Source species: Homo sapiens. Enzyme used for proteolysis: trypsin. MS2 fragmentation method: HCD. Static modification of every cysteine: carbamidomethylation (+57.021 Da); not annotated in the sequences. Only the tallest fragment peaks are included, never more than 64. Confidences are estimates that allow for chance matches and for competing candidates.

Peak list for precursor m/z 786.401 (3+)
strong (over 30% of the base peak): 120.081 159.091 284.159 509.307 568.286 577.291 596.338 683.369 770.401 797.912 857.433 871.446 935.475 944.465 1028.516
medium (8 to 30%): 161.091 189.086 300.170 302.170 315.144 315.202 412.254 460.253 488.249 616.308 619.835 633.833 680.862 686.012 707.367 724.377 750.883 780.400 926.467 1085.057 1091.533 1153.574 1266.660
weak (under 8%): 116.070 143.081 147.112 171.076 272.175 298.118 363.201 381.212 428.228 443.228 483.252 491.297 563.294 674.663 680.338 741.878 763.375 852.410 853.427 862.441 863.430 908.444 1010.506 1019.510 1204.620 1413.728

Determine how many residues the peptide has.
Residues: 21.

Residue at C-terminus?
Lysine, symbol K.

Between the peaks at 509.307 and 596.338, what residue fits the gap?
Spacing 87.031 -> serine (S), residue mass 87.032.

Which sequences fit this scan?
- STIWQFFSRLFSSSSSPPPAK - 99%

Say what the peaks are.
120.081 [immonium F], 147.112 [y1], 159.091 [immonium W], 161.091 [a2], 171.076 [b2-H2O], 189.086 [b2], 272.175 [int IW-CO], 284.159 [b3-H2O], 300.170 [int IW], 302.170 [b3], 315.144 [int WQ], 315.202 [y3], 363.201 [int PPPA], 412.254 [y4], 428.228 [int IWQ], 460.253 [a4], 488.249 [b4], 509.307 [y5], 568.286 [b9-H2O++], 577.291 [b9++], 596.338 [y6], 616.308 [b5], 633.833 [b10++], 680.862 [y13++], 683.369 [y7], 686.012 [y18+++], 707.367 [b11++], 724.377 [y14++], 741.878 [b12-H2O++], 750.883 [b12++], 763.375 [b6], 770.401 [y8], 780.400 [prec-H2O+++], 797.912 [y15++], 857.433 [y9], 862.441 [y16-H2O++], 871.446 [y16++], 935.475 [y17++], 944.465 [y10], 1019.510 [y18-H2O++], 1028.516 [y18++], 1085.057 [y19++], 1091.533 [y11], 1153.574 [b9], 1204.620 [y12], 1266.660 [b10], 1413.728 [b11]